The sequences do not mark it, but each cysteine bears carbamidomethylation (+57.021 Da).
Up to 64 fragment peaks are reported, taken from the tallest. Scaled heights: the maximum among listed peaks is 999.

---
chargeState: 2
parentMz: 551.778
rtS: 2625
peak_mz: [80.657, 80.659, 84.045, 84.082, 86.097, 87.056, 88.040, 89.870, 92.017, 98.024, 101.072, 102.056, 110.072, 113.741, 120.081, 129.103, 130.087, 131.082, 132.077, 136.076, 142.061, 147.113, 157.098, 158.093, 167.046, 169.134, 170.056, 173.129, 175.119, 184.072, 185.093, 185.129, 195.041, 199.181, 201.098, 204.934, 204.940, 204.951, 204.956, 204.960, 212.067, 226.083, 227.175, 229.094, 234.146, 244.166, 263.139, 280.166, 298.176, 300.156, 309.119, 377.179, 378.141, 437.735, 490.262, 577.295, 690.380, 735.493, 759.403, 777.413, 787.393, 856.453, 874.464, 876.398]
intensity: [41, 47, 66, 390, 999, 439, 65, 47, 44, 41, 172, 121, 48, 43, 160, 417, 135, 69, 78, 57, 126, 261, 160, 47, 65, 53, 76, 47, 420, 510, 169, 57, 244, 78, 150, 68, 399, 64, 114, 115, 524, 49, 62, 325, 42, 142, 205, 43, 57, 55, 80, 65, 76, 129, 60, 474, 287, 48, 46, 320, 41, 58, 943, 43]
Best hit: NNPSLSLSDR (prob. 0.99)
Modified residues: none; Monoisotopic mass: 1101.5415 Da; Matched intensity: 54%; Bonds covered: 7 of 9; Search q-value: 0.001
What each peak is: 86.097 immonium L/I | 87.056 a1 | 88.040 immonium D | 157.098 int. PS-CO | 158.093 y1-NH3 | 175.119 y1 | 185.093 int. PS | 201.098 a2 | 212.067 b2-NH3 | 229.094 b2 | 280.166 int. PSL-H2O | 298.176 int. PSL | 309.119 b3-NH3 | 377.179 y3 | 437.735 y8²⁺ | 490.262 y4 | 577.295 y5 | 690.380 y6 | 759.403 y7-H2O | 777.413 y7 | 856.453 y8-H2O | 874.464 y8

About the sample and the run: The protease used was trypsin. Source instrument: Q Exactive.